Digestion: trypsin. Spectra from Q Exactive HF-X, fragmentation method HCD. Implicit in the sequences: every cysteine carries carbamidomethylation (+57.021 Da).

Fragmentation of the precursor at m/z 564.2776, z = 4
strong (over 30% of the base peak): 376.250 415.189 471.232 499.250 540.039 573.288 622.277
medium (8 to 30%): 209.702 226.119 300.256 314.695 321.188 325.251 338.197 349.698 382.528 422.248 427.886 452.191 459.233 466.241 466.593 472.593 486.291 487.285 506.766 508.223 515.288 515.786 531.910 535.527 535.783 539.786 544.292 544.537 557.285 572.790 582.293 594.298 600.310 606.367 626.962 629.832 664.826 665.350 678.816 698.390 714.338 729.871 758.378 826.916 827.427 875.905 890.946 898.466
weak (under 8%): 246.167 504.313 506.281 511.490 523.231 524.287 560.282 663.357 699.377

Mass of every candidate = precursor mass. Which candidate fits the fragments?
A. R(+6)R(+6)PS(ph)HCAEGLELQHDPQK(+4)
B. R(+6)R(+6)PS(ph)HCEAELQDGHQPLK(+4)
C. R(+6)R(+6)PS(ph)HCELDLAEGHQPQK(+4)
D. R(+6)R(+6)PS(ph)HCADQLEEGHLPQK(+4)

C
How many b and y ions match? 3 for A, 2 for B, 16 for C and 3 for D.

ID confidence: very high, 99%
Peaks accounted for: 376.25 -> y3 +PQK(+4), 504.31 -> y4 +Q, 321.19 -> y5++ +H, 698.39 -> y6 +G, 349.70 -> y6++, 827.43 -> y7 +E, 898.47 -> y8 +A, 506.28 -> y9++ +L, 325.25 -> b2 +R(+6)R(+6), 508.22 -> b7++, 622.28 -> b9++ +LD, 415.19 -> b9+++, 678.82 -> b10++ +L, 714.34 -> b11++ +A, 875.91 -> b14++ +EGH, 626.96 -> b15+++ +Q, 487.29 -> y4-NH3, 246.17 -> b4-H3PO4++, 314.70 -> b5-H3PO4++, 459.23 -> b7-H3PO4++, 573.29 -> b9-H3PO4++, 629.83 -> b10-H3PO4++, 665.35 -> b11-H3PO4++, 729.87 -> b12-H3PO4++, 758.38 -> b13-H3PO4++, 826.92 -> b14-H3PO4++, 890.95 -> b15-H3PO4++, 539.79 -> parent-H3PO4++++, 226.12 -> int. QP, 452.19 -> int. EGHQ, 540.04 -> parent-H3PO4++++ M+1